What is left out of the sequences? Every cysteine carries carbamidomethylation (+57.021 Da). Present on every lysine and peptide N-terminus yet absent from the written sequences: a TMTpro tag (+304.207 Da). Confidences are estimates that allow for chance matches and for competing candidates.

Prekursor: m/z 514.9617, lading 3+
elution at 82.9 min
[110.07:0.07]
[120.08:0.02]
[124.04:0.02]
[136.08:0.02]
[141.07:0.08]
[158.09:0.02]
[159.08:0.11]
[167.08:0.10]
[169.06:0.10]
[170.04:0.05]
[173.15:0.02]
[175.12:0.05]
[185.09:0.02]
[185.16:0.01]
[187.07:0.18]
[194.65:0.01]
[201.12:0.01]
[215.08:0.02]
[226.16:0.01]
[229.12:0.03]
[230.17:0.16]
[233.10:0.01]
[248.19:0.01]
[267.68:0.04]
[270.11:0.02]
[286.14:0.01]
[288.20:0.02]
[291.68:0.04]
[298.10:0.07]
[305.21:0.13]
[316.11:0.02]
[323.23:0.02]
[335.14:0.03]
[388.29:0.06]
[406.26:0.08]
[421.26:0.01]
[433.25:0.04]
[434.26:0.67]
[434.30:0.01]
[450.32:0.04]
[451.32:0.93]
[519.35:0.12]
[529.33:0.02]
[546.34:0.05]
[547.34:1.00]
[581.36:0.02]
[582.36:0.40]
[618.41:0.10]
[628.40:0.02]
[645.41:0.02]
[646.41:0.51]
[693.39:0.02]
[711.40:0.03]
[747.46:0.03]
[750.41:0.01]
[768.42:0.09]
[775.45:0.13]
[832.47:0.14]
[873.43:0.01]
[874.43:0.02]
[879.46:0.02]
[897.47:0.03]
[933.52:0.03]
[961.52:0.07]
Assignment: ELVEGEMK, 0.99
Calculated mass: 1541.8620 Da
Intensity explained: 83%
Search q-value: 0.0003
Protein: Scaffold attachment factor B1 (SAFB, Q15424)
Location: 165-172
Measured neutral mass: 1541.863 Da
Stretches of unproven order: none
What each peak is:
[110.07:0.07] unknown
[120.08:0.02] unknown
[124.04:0.02] unknown
[136.08:0.02] unknown
[141.07:0.08] unknown
[158.09:0.02] unknown
[159.08:0.11] internal-EG-CO
[167.08:0.10] unknown
[169.06:0.10] internal-EG-H2O
[170.04:0.05] unknown
[173.15:0.02] unknown
[175.12:0.05] unknown
[185.09:0.02] unknown
[185.16:0.01] unknown
[187.07:0.18] internal-EG
[194.65:0.01] unknown
[201.12:0.01] internal-VE-CO
[215.08:0.02] unknown
[226.16:0.01] y1++
[229.12:0.03] internal-VE
[230.17:0.16] unknown
[233.10:0.01] unknown
[248.19:0.01] unknown
[267.68:0.04] unknown
[270.11:0.02] unknown
[286.14:0.01] internal-VEG
[288.20:0.02] unknown
[291.68:0.04] y2++
[298.10:0.07] internal-EGE-H2O
[305.21:0.13] intact tag
[316.11:0.02] internal-EGE
[323.23:0.02] unknown
[335.14:0.03] unknown
[388.29:0.06] unknown
[406.26:0.08] a1
[421.26:0.01] unknown
[433.25:0.04] unknown
[434.26:0.67] b1
[434.30:0.01] y1-NH3
[450.32:0.04] unknown
[451.32:0.93] y1
[519.35:0.12] a2
[529.33:0.02] b2-H2O
[546.34:0.05] unknown
[547.34:1.00] b2
[581.36:0.02] unknown
[582.36:0.40] y2
[618.41:0.10] a3
[628.40:0.02] b3-H2O
[645.41:0.02] unknown
[646.41:0.51] b3
[693.39:0.02] y3-H2O
[711.40:0.03] y3
[747.46:0.03] a4
[750.41:0.01] y4-H2O
[768.42:0.09] y4
[775.45:0.13] b4
[832.47:0.14] b5
[873.43:0.01] unknown
[874.43:0.02] unknown
[879.46:0.02] y5-H2O
[897.47:0.03] y5
[933.52:0.03] a6
[961.52:0.07] b6

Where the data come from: The sample analysed here came from Homo sapiens. For digestion, trypsin was used. The spectra come from Orbitrap Exploris 480, and fragmentation was by HCD.